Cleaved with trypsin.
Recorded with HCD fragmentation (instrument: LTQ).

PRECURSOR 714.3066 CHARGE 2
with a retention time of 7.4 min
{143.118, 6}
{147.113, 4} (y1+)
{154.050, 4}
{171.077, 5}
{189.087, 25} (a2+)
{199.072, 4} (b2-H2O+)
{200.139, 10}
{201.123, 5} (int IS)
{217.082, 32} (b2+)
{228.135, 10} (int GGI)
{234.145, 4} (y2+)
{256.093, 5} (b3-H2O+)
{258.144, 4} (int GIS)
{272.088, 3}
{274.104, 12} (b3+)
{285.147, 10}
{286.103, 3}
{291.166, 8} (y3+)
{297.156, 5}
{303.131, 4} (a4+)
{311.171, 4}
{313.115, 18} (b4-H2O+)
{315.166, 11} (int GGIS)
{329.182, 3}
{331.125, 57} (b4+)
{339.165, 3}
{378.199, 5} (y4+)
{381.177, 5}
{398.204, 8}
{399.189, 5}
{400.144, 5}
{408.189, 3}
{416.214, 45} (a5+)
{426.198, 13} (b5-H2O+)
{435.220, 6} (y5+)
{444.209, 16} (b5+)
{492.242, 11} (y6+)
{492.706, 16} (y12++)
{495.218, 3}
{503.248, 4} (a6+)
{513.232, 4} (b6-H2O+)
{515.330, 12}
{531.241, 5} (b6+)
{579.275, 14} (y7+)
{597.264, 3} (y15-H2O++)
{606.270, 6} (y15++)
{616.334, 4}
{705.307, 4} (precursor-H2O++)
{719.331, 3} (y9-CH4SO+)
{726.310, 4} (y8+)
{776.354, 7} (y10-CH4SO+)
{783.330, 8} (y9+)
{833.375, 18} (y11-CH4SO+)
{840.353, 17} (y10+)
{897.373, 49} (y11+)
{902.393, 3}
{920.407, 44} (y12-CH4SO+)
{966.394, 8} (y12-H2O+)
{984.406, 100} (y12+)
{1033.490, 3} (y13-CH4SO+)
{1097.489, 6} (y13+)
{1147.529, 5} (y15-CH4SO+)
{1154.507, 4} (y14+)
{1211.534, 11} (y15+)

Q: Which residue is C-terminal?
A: Lysine, written K.

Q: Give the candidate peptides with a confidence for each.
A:
- SEGGISGGGM(+15.99)SGGSGSK - 99%

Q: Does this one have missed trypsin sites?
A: No, none.

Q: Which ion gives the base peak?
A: m/z 984.406 is assigned as y12+, that is, the last 12 residues (SGGGMSGGSGSK), charge 1+.